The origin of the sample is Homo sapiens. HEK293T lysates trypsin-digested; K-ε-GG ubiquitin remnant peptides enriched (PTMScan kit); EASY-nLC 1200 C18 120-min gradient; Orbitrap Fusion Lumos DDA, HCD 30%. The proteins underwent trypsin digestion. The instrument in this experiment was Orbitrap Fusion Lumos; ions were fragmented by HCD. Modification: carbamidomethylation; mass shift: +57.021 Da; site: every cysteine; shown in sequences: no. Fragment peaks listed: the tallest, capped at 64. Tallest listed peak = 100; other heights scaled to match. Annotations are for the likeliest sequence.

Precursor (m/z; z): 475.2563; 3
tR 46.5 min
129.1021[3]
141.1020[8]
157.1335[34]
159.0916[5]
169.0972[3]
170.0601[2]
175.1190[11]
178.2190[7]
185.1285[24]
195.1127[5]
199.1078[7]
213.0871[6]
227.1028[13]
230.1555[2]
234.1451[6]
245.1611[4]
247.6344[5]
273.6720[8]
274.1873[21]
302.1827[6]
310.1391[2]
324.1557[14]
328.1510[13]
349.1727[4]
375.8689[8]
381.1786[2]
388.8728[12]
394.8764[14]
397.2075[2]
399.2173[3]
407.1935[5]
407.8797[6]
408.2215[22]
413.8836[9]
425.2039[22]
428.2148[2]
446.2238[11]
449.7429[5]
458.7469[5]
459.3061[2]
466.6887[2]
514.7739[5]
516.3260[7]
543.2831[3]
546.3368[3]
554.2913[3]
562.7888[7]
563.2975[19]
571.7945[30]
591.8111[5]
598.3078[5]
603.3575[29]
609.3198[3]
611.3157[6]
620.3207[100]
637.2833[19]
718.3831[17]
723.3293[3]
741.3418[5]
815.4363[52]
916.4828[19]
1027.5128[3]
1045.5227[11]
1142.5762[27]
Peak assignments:
ion	m/z
y1 +R	175.1190
y2 +V	274.1873
y3 +K(+114.04)	516.3260
y4 +S	603.3575
y4++	302.1827
y5 +D	718.3831
y6 +P	815.4363
y6++	408.2215
y7 +T	916.4828
y7++	458.7469
y8 +E	1045.5227
y9 +P	1142.5762
y9++	571.7945
y10++ +P	620.3207
y10+++	413.8836
b2 +IA	185.1285
b6	609.3198
y6-H2O++	399.2173
y7-H2O++	449.7429
y8-H2O	1027.5128
y9-H2O++	562.7888
y10-H2O++	611.3157
a2	157.1335
internal AP-CO	141.1020
internal AP	169.0972
internal PP	195.1127
internal TP	199.1078
internal PD	213.0871
internal PE	227.1028
internal PET-H2O	310.1391
internal PPE	324.1557
internal PET	328.1510
internal PPET	425.2039
internal PPETPD	637.2833
First choice: IAPPETPDSK(+114.04)VR
Conf.: 99%
Formula: C61H102N18O21; Theoretical neutral mass: 1422.7467 Da; Intensity explained: 77%; Cleavages seen: 10 of 11; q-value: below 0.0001; Protein: Insulin-like growth factor 2 mRNA-binding protein 1 (IGF2BP1, Q9NZI8); Species: Homo sapiens; Residues whose order the peaks leave open: I1-A2